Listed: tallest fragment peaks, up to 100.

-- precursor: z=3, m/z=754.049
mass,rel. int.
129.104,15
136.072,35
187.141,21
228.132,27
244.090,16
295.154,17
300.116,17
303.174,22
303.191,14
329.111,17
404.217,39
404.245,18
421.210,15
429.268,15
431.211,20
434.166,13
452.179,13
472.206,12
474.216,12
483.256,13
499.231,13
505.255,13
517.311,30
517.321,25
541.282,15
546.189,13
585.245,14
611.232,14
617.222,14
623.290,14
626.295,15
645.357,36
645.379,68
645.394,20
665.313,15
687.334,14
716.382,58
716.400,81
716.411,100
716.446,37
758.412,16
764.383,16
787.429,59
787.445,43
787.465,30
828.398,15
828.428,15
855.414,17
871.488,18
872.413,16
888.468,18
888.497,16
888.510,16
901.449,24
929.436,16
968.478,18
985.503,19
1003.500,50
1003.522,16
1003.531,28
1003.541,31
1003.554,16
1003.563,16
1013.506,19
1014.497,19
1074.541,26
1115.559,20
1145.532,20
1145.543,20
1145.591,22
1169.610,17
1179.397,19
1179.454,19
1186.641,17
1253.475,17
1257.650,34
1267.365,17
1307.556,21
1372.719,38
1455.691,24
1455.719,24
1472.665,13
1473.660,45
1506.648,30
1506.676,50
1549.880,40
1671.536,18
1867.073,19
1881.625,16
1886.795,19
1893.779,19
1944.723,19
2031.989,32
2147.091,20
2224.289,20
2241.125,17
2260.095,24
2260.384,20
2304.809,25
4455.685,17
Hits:
1) LNEDLRSWTAADTAAQITQR, probability 99%
Modifications: none
Molecular formula: C95H154N30O34
Monoisotopic mass: 2259.1244 Da
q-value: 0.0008
Precursor neutral mass: 2259.125 Da
Explained peaks: 228.132 (b(2)) | 303.174 (y(2)) | 404.217 (y(3)) | 472.206 (b(4)) | 499.231 (b(8)-NH3^2+) | 517.311 (y(4)) | 645.357 (y(5)) | 716.400 (y(6)) | 764.383 (b(14)-NH3^2+) | 787.445 (y(7)) | 828.428 (b(7)) | 871.488 (y(8)-NH3) | 872.413 (b(16)^2+) | 888.497 (y(8)) | 985.503 (y(9)-H2O) | 1003.522 (y(9)) | 1014.497 (b(8)) | 1074.541 (y(10)) | 1115.559 (b(9)) | 1145.591 (y(11)) | 1257.650 (b(11)) | 1455.691 (b(13)-H2O) | 1473.660 (b(13)) | 2147.091 (y(19))

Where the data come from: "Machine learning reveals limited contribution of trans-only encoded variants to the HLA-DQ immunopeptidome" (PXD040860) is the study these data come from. The sample originates from Homo sapiens. Sample conditions: run type: fraction series; strain: IHW09031; material: HLA-homozygous B lymphoblastoid cells; medium: RPMI with 15% fetal bovine serum and sodium pyruvate; extract: HLA-DQ-bound peptides (SPVL3 antibody affinity eluate); fraction: RP-HPLC fraction 21. The peptides were not produced by a protease digestion step. Acquired on TripleTOF 5600.